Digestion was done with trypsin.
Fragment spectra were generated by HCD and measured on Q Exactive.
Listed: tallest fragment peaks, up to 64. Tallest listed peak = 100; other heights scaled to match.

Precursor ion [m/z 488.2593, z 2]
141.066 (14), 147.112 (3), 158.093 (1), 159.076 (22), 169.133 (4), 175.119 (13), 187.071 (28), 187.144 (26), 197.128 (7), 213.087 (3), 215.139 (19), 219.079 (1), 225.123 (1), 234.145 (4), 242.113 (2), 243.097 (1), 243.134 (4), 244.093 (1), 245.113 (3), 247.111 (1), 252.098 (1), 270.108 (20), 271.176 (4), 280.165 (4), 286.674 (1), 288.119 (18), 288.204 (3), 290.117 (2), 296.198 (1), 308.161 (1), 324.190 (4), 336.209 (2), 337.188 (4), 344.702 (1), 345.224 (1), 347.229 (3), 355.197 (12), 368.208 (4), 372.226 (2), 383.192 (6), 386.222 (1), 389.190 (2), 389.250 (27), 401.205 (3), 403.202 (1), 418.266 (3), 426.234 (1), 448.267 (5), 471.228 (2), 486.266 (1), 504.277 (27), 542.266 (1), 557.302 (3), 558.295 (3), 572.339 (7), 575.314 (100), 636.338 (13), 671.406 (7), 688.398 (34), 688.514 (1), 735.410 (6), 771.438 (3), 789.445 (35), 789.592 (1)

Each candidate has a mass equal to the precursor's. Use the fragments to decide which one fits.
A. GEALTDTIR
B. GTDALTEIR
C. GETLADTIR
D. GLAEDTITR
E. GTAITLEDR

Select C (GETLADTIR). For the b and y ions, the match counts are 6 for A, 3 for B, 11 for C, 3 for D and 2 for E.

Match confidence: 0.95
Peak assignments:
175.119,y1
288.204,y2
389.250,y3
504.277,y4
575.314,y5
688.398,y6
344.702,y6++
789.445,y7
187.071,b2
288.119,b3
401.205,b4
158.093,y1-NH3
271.176,y2-NH3
372.226,y3-NH3
486.266,y4-H2O
557.302,y5-H2O
771.438,y7-H2O
386.222,y7-H2O++
270.108,b3-H2O
383.192,b4-H2O
159.076,a2
187.144,TL-CO internal
197.128,TL-H2O internal
215.139,TL internal